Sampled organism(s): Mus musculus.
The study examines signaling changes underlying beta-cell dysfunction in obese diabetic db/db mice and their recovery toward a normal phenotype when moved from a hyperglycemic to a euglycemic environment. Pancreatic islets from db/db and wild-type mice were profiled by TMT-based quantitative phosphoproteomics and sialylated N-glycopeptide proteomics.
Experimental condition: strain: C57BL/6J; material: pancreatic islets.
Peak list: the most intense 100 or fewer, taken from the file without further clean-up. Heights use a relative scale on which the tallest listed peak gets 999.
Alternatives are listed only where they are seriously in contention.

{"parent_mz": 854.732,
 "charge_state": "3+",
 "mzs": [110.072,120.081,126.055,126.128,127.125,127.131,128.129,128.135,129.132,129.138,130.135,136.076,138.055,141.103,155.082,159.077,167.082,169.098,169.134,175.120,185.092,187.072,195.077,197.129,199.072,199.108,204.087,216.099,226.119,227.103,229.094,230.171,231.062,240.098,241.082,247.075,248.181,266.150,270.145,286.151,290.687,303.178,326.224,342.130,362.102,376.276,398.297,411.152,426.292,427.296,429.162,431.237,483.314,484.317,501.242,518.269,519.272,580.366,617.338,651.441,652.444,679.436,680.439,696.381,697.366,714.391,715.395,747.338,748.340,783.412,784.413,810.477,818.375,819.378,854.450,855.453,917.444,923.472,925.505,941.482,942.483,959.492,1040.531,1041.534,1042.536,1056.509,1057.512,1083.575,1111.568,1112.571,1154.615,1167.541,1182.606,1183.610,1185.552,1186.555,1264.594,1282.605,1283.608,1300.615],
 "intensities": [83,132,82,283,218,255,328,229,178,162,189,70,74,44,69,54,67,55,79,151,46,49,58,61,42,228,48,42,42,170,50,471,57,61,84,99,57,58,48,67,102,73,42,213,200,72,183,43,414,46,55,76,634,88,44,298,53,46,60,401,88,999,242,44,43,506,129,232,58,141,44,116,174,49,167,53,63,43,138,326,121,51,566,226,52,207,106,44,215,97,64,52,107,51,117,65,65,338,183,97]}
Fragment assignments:
  126.128 reporter ion
  127.125 reporter ion
  127.131 reporter ion
  128.129 reporter ion
  128.135 reporter ion
  129.132 reporter ion
  129.138 reporter ion
  130.135 reporter ion
  141.103 internal-AP-CO
  155.082 internal-GP
  159.077 internal-SA
  169.098 internal-AP
  169.134 internal-PV-CO
  175.120 y(1)+
  187.072 internal-DA
  197.129 internal-PV
  199.108 internal-PE-CO
  216.099 internal-SQ
  227.103 internal-PE
  230.171 intact tag
  231.062 internal-DD
  247.075 internal-MD
  286.151 y(2)-NH3+
  303.178 y(2)+
  342.130 internal-PED
  362.102 internal-MDD
  398.297 a(2)+
  426.292 b(2)+
  427.296 b(2)+ iso1
  429.162 internal-PEDS
  431.237 y(3)+
  483.314 b(3)+
  484.317 b(3)+ iso1
  501.242 y(4)-NH3+
  518.269 y(4)+
  519.272 y(4)+ iso1
  580.366 b(4)+
  617.338 y(5)+
  651.441 a(5)+
  652.444 a(5)+ iso1
  679.436 b(5)+
  680.439 b(5)+ iso1
  696.381 y(6)-H2O+
  697.366 y(6)-NH3+
  714.391 y(6)+
  715.395 y(6)+ iso1
  783.412 y(7)-H3PO4+
  784.413 y(7)-H3PO4+ iso1
  810.477 b(6)+
  925.505 b(7)+
  941.482 y(9)-H3PO4+
  942.483 y(9)-H3PO4+ iso1
  1040.531 b(8)+
  1041.534 b(8)+ iso1
  1042.536 b(8)+ iso2
  1056.509 y(10)-H3PO4+
  1057.512 y(10)-H3PO4+ iso1
  1083.575 a(9)+
  1111.568 b(9)+
  1112.571 b(9)+ iso1
  1154.615 a(10)+
  1182.606 b(10)+
  1183.610 b(10)+ iso1
  1185.552 y(11)-H3PO4+
  1186.555 y(11)-H3PO4+ iso1
  1282.605 y(12)-H3PO4+
  1283.608 y(12)-H3PO4+ iso1
Top candidate: [+229.1629]-PVGPVMDDAAPEDSAS[+79.9663]PVSQQR
Probability: 95%
Modifications: a TMT 6/10/11-plex tag on the N-terminus and phosphorylation on S16 | Calculated mass: 2561.1672 Da | Source protein: TP53-binding protein 1 (Tp53bp1, P70399) | Measured neutral mass: 2561.174 Da | Order not fixed by the main ion series: P1-V2, P11-S16